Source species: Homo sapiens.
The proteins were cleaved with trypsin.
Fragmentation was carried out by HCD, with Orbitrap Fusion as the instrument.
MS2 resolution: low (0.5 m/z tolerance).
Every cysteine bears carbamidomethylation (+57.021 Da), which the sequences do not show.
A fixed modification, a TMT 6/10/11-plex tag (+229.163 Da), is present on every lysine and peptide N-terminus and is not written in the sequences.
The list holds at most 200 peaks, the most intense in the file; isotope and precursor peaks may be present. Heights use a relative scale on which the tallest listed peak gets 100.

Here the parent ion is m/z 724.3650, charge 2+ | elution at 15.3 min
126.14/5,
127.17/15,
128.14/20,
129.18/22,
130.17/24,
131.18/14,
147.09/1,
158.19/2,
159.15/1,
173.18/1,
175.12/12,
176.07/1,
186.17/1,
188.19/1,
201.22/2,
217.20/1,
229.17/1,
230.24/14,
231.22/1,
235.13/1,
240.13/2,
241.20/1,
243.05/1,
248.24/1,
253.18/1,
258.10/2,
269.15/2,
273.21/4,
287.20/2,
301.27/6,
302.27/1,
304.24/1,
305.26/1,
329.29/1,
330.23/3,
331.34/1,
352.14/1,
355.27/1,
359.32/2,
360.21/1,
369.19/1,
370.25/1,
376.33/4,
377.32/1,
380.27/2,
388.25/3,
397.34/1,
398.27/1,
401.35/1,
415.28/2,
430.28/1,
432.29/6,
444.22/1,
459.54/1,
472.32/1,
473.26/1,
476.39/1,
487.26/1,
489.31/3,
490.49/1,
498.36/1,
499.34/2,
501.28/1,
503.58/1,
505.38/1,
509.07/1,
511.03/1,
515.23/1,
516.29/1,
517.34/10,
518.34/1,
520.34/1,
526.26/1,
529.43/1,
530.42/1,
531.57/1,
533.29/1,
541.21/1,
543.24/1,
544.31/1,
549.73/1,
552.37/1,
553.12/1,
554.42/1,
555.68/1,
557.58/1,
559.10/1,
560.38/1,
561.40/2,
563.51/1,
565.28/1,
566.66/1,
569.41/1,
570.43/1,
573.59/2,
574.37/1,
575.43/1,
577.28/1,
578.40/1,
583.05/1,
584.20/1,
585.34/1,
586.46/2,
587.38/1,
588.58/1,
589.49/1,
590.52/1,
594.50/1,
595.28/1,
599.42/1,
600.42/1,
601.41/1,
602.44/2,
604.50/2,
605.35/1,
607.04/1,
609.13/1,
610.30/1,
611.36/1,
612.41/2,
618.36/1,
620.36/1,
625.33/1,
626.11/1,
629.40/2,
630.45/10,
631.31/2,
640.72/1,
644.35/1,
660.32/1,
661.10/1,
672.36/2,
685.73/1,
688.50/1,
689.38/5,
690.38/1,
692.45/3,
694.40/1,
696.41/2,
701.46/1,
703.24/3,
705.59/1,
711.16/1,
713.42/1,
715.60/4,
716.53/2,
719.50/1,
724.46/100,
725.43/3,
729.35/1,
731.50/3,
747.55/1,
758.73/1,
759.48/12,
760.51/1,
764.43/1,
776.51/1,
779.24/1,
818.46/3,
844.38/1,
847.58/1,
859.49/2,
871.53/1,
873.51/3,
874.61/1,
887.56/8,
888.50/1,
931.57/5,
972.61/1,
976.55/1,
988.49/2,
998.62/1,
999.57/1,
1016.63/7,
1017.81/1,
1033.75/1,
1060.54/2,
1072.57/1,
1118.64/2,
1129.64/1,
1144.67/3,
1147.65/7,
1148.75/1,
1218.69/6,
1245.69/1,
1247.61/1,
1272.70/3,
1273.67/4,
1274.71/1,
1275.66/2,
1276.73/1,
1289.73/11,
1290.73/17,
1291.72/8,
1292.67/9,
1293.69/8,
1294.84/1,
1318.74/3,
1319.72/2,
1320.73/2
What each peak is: 158.19 y1-NH3, 175.12 y1, 273.21 a1, 287.20 y2-NH3, 301.27 b1, 304.24 y2, 370.25 b2-H2O, 388.25 b2, 415.28 y3-NH3, 432.29 y3, 489.31 a3, 499.34 b3-H2O, 517.34 b3, 518.34 b3 isotope, 544.31 y4-NH3, 561.40 y4, 602.44 a4, 612.41 b4-H2O, 630.45 b4, 631.31 b4 isotope, 672.36 y5-NH3, 689.38 y5, 690.38 y5 isotope, 715.60 precursor-H2O++, 731.50 a5, 759.48 b5, 760.51 b5 isotope, 818.46 y6, 887.56 b6, 888.50 b6 isotope, 931.57 y7, 998.62 b7-H2O, 1016.63 b7, 1017.81 b7 isotope, 1060.54 y8, 1144.67 b8, 1147.65 y9, 1148.75 y9 isotope, 1273.67 b9, 1274.71 b9 isotope
Assignment: ASELEQEQER, firm
PTMs: only the fixed ones
Formula: C56[13C]4H99N16[15N]O24
Monoisotopic mass: 1446.7153 Da
Mass error: +0.1 ppm
Explained intensity: 25%
Source protein: Calcitonin (CALCA, P01258)
Species: Homo sapiens